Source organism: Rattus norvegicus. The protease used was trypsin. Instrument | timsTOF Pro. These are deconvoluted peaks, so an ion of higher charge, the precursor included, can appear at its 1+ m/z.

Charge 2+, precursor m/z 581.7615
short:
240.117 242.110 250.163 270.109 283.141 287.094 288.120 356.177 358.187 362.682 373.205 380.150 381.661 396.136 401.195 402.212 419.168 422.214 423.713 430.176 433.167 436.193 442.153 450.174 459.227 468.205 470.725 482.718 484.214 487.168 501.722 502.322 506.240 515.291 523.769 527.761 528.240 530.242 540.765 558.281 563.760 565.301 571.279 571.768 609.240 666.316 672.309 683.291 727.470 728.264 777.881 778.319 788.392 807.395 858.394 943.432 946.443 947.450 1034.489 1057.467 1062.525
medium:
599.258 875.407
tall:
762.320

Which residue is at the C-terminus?
R, that is, arginine.

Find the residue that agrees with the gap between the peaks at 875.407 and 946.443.
The residue matching the gap of 71.036 is alanine (A), residue mass 71.037.

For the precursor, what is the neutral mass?
1161.508 Da [(m/z − 1.00728) × 2].

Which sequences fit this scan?
DTAIYYC(cam)TR - very strong, 99%

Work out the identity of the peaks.
y3: 436.193
y4: 599.258
y5: 762.320
y5++: 381.661
y6: 875.407
y7: 946.443
b3: 288.120
b4: 401.195
y3-NH3: 419.168
y6-NH3: 858.394
b3-H2O: 270.109
a4: 373.205

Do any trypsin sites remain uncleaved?
No site was missed.

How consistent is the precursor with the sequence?
The deviation from the calculated m/z of 581.7635 is -3.4 ppm.

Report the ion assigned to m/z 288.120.
You are looking at b3 at m/z 288.120, which corresponds to the first 3 residues (DTA), charge 1+.